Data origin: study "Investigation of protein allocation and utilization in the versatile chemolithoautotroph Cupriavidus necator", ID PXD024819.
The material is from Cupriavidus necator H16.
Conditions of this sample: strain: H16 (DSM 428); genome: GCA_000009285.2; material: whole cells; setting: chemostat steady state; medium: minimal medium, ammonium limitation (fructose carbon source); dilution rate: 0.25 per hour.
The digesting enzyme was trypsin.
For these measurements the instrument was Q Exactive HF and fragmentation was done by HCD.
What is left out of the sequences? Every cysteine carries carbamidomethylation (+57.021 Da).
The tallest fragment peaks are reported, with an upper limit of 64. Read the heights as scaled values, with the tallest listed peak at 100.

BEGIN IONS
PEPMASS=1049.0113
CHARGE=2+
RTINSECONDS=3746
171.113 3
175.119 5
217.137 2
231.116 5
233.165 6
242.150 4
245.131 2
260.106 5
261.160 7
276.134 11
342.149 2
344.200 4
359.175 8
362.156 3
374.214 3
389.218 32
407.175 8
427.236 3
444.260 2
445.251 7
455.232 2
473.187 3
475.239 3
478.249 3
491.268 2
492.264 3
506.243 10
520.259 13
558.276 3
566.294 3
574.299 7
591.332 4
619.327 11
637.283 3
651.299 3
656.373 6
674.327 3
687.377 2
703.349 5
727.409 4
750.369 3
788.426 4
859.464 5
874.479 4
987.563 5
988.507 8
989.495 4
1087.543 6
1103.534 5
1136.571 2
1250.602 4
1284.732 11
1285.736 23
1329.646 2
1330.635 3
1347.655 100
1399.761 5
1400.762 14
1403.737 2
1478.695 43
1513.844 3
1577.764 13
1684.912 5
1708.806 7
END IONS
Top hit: IFQMVMPFDEATLEAAQR - almost certain
Molecular formula: C93H145N23O28S2 | Error: +0.5 ppm | Bond coverage: 15 of 17 | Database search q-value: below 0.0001 | Neutral mass: 2096.008 Da
Fragment annotation: y1 175.12, y3 374.21, y4 445.25, y5 574.30, y6 687.38, y7 788.43, y8 859.46, y9 988.51, y10 1103.53, y11 1250.60, y12 1347.66, y12^2+ 674.33, y13 1478.70, y14 1577.76, y15 1708.81, b2 261.16, b3 389.22, b4 520.26, b5 619.33, b6 750.37, y12-H2O 1329.65, y12-NH3 1330.64, a2 233.17, a4 492.26, a5 591.33, int MV 231.12, int QM 260.11, int FQ 276.13, int QMV 359.18, int MVM 362.16, int FQM 407.18, int VMPF 475.24, int FQMV 506.24
Probable co-eluting peptide: VALQGNIDPTVLFAPEAAIR/2 at m/z 1048.08, with b2 171.11, y6 656.37, y7 727.41, y8 874.48, y9 987.56, y12 1284.73, y13 1399.76